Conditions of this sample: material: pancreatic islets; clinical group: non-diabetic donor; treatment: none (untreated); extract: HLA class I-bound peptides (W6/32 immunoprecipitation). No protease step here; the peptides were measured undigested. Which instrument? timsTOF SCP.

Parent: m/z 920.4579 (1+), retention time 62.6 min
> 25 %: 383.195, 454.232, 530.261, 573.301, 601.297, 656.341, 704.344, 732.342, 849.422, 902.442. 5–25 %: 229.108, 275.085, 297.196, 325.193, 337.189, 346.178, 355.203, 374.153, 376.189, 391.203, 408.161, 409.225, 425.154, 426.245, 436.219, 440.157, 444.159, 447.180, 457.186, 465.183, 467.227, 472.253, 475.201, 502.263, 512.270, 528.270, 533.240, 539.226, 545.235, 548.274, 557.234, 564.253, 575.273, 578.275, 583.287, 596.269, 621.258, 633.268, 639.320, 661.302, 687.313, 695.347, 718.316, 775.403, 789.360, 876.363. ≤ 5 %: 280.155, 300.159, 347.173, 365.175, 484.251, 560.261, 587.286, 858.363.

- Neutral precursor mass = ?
  919.451 Da; that is (m/z − 1.00728) times 1.

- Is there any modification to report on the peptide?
  No.

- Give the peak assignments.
  297.196 [a(4)]; 325.193 [b(4)]; 376.189 [int(VEF)]; 383.195 [int(PGVE)]; 408.161 [int(EFM)]; 436.219 [b(5)-18]; 454.232 [b(5)]; 465.183 [int(EFMG)]; 467.227 [y(4)]; 530.261 [int(PGVEF)]; 573.301 [a(6)]; 578.275 [y(5)-18]; 583.287 [b(6)-18]; 596.269 [y(5)]; 601.297 [b(6)]; 661.302 [int(PGVEFM)]; 695.347 [y(6)]; 704.344 [a(7)]; 732.342 [b(7)]; 789.360 [b(8)]; 849.422 [y(8)]; 902.442 [prec-18]

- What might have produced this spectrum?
  APGVEFMGL
Confidence in the match: very strong, 99%

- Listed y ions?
  y4, y5, y6 and y8.

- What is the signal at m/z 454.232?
  What appears at m/z 454.232 is b(5), namely the first 5 residues (APGVE), charge 1+.

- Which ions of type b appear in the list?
  b4, b5, b6, b7 and b8.

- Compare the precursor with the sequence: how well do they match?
  Theory gives m/z 920.4546; the error is then +3.6 ppm.